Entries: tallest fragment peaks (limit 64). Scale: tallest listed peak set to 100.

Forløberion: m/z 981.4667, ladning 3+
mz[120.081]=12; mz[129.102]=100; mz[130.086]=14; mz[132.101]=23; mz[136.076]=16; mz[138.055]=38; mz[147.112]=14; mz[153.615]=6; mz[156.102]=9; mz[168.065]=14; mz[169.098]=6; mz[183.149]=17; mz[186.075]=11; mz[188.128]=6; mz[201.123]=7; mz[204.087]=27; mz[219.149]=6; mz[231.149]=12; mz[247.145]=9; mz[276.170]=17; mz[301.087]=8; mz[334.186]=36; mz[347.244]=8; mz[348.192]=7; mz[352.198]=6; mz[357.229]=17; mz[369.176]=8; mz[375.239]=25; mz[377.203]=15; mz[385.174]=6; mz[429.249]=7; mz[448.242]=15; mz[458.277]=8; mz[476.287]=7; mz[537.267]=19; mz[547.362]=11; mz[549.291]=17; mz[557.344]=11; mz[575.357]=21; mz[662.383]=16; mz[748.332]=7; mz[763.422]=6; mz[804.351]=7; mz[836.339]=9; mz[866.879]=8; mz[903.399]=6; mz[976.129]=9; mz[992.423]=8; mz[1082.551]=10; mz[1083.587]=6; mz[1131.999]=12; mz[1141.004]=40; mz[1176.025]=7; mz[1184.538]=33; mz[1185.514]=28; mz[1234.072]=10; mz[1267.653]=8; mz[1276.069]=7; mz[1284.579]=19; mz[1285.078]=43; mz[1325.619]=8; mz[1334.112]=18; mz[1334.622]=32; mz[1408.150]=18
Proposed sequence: KFVTVSPAEAYTDEDGQATFTITATEK + a sodium ion in place of a proton (+21.982 Da) (site open) (strong)
Organism: Candidatus Brocadia
Precursor neutral mass: 2941.378 Da
Peaks accounted for: 147.112 -> y1; 377.203 -> y3; 448.242 -> y4; 549.291 -> y5; 763.422 -> y7; 1267.653 -> y12; 1184.538 -> y22²⁺; 1234.072 -> y23²⁺; 1284.579 -> y24²⁺; 276.170 -> b2; 375.239 -> b3; 476.287 -> b4; 575.357 -> b5; 662.383 -> b6; 866.879 -> b16²⁺; 1141.004 -> b21²⁺; 1334.112 -> b25²⁺; 129.102 -> y1-H2O; 130.086 -> y1-NH3; 1176.025 -> y22-NH3²⁺; 1276.069 -> y24-NH3²⁺; 357.229 -> b3-H2O; 458.277 -> b4-H2O; 557.344 -> b5-H2O; 1131.999 -> b21-H2O²⁺; 1325.619 -> b25-NH3²⁺; 347.244 -> a3; 547.362 -> a5; 169.098 -> int(PA); 201.123 -> int(VT); 219.149 -> int(FV-CO); 247.145 -> int(FV); 348.192 -> int(FVT); 120.081 -> Imm-F; 136.076 -> Imm-Y; 1285.078 -> y24²⁺ M+1; 1334.622 -> b25²⁺ M+1

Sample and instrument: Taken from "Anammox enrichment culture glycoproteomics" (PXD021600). Species in the dataset: Candidatus Kuenenia stuttgartensis and Candidatus Brocadia sapporoensis. Sample conditions: material: enrichment culture biomass. The protease here was trypsin. The spectra come from Q Exactive, and fragmentation was by HCD.